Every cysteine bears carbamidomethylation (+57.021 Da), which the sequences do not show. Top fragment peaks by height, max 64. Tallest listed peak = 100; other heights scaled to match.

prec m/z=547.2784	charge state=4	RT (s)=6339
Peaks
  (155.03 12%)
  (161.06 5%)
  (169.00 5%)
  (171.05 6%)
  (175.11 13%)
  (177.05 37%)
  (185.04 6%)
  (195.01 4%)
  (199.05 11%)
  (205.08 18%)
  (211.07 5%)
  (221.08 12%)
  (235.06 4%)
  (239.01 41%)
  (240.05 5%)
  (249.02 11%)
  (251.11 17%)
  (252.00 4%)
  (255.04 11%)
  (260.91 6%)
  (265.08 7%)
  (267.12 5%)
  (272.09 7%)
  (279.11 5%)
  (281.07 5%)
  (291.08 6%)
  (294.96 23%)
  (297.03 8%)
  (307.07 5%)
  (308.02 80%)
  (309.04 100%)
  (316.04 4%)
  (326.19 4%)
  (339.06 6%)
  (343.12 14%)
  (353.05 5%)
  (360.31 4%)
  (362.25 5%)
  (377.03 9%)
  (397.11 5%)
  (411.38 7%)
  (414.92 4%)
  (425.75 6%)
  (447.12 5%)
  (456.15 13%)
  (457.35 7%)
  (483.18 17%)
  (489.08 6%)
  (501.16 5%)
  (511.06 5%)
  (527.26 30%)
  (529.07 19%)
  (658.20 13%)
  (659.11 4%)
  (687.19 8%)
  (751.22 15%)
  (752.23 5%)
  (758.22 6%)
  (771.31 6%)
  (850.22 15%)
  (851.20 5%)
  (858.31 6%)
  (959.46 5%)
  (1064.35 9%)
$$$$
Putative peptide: ARM(+15.99)GDFGVVDYTSLMALAPR (99%)
Chemical formula: C95H152N26O29S2
Calculated monoisotopic mass: 2185.0660 Da
Precursor mass error: +8.5 ppm
Explained intensity: 26%
Backbone bonds with an ion: 12 of 19
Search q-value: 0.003
Measured neutral mass: 2185.084 Da
Order not shown by the fragments: A1-G7, V9-D10
What each peak is:
y1 175.11
b2-17 211.07
y2-17 255.04
y2 272.09
y3 343.12
y4 456.15
y5 527.26
b5-18 529.07
y6 658.20
y6 iso1 659.11
b7 751.22
b7 iso1 752.23
y7 771.31
b8 850.22
b8 iso1 851.20
y8 858.31
y9 959.46
b10 1064.35

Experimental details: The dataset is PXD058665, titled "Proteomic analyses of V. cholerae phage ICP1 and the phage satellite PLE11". Species in the dataset: Vibrio cholerae O1 biovar El Tor str. N16961 and Vibrio phage ICP1_2006_E. Conditions of this sample: strain: ICP1_2006_Dha_E deltaCRISPR deltacas2-3; material: purified ICP1 virions; genotype: PLE-negative host; treatment: infection with ICP1_2006_Dha_E deltaCRISPR deltacas2-3 at MOI 2.5. Enzyme used for proteolysis: trypsin. Instrument: Orbitrap Fusion Lumos, HCD. Low-resolution MS/MS; allow 0.5 m/z on fragment masses.